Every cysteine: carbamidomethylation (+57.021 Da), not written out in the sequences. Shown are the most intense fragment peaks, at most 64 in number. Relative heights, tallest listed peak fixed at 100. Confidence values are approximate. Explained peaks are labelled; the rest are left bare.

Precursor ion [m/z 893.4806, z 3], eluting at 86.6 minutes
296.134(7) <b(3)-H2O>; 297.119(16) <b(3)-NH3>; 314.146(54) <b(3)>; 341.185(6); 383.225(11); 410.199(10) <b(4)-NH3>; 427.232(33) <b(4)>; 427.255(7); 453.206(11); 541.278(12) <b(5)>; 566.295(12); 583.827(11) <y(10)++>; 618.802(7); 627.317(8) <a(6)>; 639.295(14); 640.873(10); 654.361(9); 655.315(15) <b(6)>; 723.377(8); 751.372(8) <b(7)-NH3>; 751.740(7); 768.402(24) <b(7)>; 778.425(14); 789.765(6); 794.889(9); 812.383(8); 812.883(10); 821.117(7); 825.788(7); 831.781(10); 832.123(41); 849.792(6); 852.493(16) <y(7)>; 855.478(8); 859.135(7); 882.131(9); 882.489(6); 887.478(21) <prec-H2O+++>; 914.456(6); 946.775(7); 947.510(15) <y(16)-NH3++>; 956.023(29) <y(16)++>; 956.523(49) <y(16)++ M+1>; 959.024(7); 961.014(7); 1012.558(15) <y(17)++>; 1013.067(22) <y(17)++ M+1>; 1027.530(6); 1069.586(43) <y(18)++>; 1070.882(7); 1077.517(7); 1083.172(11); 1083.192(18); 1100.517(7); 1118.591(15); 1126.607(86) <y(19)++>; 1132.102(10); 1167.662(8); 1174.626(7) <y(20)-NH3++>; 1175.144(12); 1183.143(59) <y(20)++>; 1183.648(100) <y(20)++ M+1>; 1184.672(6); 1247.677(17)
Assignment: NAQLNNINNIE(me)FIADKIENVIHK
Certainty: 20%
Other possibilities: NAQLNNINNIEFIAD(me)KIENVIHK [10%]
Positional isomers that this scan does not fully resolve.
Neutral mass: 2677.420 Da

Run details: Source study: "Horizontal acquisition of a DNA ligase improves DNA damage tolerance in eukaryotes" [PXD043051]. The sample derives from Adineta vaga. Sample conditions: material: whole animal soluble protein extract. The digesting enzyme was trypsin. Measured on timsTOF Pro.